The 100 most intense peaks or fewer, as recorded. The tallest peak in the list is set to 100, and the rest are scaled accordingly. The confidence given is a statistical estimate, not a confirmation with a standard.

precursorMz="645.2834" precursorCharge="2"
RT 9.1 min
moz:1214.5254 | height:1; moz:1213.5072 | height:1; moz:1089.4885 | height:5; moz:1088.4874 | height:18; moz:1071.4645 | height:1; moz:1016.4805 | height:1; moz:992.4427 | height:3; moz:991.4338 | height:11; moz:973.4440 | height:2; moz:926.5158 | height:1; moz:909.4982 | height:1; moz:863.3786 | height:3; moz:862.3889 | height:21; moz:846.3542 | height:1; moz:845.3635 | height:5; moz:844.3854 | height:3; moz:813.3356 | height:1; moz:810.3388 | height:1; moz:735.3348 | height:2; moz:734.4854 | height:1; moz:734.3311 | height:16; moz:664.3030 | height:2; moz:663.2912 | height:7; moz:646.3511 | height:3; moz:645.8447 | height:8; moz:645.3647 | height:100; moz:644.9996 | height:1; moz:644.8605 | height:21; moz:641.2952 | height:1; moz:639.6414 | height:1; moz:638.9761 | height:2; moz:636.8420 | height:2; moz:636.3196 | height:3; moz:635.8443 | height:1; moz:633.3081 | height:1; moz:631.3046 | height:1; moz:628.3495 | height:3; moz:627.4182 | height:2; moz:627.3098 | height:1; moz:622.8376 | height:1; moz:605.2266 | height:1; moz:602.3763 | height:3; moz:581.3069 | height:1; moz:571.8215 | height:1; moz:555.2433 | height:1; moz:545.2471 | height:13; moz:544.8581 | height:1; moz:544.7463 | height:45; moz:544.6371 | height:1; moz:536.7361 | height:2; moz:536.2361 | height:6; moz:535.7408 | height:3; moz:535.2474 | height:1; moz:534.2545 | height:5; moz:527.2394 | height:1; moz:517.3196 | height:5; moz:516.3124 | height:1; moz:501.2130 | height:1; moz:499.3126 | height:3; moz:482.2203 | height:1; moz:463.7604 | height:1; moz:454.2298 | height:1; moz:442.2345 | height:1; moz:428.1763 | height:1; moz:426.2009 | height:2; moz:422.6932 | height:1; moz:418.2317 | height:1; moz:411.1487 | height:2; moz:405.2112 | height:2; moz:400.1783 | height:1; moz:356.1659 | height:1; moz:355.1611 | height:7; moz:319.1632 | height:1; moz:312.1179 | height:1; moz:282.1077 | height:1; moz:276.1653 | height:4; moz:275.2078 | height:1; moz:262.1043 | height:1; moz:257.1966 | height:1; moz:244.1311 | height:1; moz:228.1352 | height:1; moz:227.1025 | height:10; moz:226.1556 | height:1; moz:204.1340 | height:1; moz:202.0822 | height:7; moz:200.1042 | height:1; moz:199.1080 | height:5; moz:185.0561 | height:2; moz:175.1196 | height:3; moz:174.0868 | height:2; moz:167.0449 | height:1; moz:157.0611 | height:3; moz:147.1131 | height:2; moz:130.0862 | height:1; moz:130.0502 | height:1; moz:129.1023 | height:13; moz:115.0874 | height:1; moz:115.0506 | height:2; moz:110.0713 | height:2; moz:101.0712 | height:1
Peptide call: SNPEQAEEETR
Match confidence: 99%
Also possible: none
Modifications: none; Formula: C50H80N16O24; Calculated monoisotopic mass: 1288.5531 Da; Precursor error: -0.7 ppm; Explained intensity: 49%; Bonds covered: 9 of 10; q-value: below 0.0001; Protein: TPR repeat-containing protein (Amuc_0466, B2UNJ2); Species: Akkermansia muciniphila; Residues whose order the peaks leave open: S1-N2
Assignments:
y1	175.1196
y2	276.1653
y3	405.2112
y4	534.2545
y5	663.2912
y6	734.3311
y7	862.3889
y8	991.4338
y9	1088.4874
y9(2+)	544.7463
b2	202.0822
b4	428.1763
y7-H2O	844.3854
y7-NH3	845.3635
y7-H2O(2+)	422.6932
y9-NH3	1071.4645
y9-H2O(2+)	535.7408
y9-NH3(2+)	536.2361
b2-NH3	185.0561
b3-NH3	282.1077
b4-NH3	411.1487
a2	174.0868
int(PE-CO)	199.1080
int(QA)	200.1042
int(PE)	227.1025
int(PEQ)	355.1611
int(PEQA)	426.2009
int(PEQAE)	555.2433
immonium Q	101.0712
int(PEQ) isotope	356.1659
y9-NH3(2+) isotope	536.7361
y9(2+) isotope	545.2471
y6 isotope	735.3348
y8 isotope	992.4427
y9 isotope	1089.4885

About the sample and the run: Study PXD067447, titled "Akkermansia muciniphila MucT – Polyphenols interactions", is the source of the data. This one is from Akkermansia muciniphila ATCC BAA-835. Recorded for this sample: strain: MucT (ATCC BAA-835); material: cells; medium: basal medium; treatment: vehicle control; time: 21 h. Protease: trypsin. Note that the data were acquired on Orbitrap Exploris 480 with HCD fragmentation.